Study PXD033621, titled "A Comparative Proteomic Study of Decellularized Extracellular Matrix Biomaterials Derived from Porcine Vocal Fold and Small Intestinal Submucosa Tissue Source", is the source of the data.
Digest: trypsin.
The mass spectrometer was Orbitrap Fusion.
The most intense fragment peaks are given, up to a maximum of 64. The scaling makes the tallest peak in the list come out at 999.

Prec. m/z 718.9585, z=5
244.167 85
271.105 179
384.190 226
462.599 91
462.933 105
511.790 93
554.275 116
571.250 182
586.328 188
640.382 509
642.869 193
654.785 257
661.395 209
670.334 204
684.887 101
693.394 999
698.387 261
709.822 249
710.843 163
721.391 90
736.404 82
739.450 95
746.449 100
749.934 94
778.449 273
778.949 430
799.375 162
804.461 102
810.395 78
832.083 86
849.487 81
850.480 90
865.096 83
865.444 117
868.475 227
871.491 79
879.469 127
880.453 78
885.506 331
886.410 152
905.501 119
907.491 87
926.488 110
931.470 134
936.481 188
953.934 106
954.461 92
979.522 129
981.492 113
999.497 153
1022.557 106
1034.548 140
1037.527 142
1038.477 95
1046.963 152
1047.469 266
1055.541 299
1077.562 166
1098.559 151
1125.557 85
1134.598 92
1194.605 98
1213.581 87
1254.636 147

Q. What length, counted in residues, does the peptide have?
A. Residue count: 31.

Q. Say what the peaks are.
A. {"y11 2+": 693.394, "y13 2+ isotope": 778.949, "y13 2+": 778.449, "b19 2+ isotope": 1047.469, "y7": 868.475, "y11-CH4SO 2+": 661.395, "b6": 670.334, "y10 2+": 642.869, "y9 2+": 586.328, "b7": 799.375, "b9": 999.497, "b19 2+": 1046.963, "b8": 886.410, "b10": 1098.559, "y24 3+": 931.470, "b9-H2O": 981.492, "b17 2+": 953.934, "y11 3+ isotope": 462.933, "y11-NH3 2+": 684.887, "y13-CH4SO 2+": 746.449, "y12 2+": 749.934, "y11 3+": 462.599, "b11": 1213.581, "y19 2+": 1125.557, "y15 2+": 871.491, "b14 2+": 810.395}

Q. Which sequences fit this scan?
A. FAHTNVESLVDKYDDDGEGITLFRPLHLM[Oxidation]NK, probability 0.99

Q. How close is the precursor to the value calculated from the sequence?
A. The expected m/z is 718.9575, making the error +1.4 ppm.

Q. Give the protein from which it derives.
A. Protein disulfide-isomerase (A0A4X1VB20), residues 356 to 386; it is shared, with other genes numbering 8.

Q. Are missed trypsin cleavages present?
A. Cleavage was missed after K12, for a total of 1.